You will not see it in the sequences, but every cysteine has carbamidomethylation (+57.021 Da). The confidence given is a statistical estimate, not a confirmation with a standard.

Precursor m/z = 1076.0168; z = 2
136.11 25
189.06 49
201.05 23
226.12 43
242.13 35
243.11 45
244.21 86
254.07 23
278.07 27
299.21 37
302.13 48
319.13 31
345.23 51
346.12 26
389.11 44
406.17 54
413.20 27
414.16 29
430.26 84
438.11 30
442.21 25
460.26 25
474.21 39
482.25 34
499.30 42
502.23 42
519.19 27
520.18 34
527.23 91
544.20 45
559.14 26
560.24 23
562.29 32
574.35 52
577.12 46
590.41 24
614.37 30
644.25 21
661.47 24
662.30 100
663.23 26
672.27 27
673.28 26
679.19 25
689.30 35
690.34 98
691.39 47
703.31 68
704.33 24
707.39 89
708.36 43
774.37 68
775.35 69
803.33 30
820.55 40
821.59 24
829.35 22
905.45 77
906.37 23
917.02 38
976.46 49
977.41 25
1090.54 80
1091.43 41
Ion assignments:
136.11  immonium Y
189.06  b_2+
244.21  y_2+
302.13  b_3+
345.23  y_3+
413.20  b_4-NH3+
430.26  b_4+
442.21  y_4-H2O+
460.26  y_4+
527.23  b_5-NH3+
544.20  b_5+
574.35  y_5+
689.30  b_6-H2O+
690.34  b_6-NH3+
691.39  b_6-NH3+ M+1
703.31  y_6+
704.33  y_6+ M+1
707.39  b_6+
708.36  b_6+ M+1
774.37  y_7+
820.55  b_7+
821.59  b_7+ M+1
905.45  y_8+
906.37  y_8+ M+1
976.46  y_9+
977.41  y_9+ M+1
1090.54  y_10+
1091.43  y_10+ M+1
Best candidate: MGIQNYIQLNAMAENDTPK, probability 0.99
Mods: none; Precursor error: +2.5 ppm; Order not fixed by the main ion series: M1-G2, Q8-L9, P18-K19

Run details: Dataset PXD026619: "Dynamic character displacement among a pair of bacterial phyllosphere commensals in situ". The study's record names Rhizobium sp. Leaf68 and Sphingomonas sp. Leaf257. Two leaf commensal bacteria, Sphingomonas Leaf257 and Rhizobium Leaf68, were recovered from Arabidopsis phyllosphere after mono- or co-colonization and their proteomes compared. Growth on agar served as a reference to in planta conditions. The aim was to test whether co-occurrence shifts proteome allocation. Proteins were subjected to digestion with trypsin. Peptides were fragmented with HCD and the spectra were recorded on Orbitrap Fusion. Fragment m/z values are accurate only to about 0.5.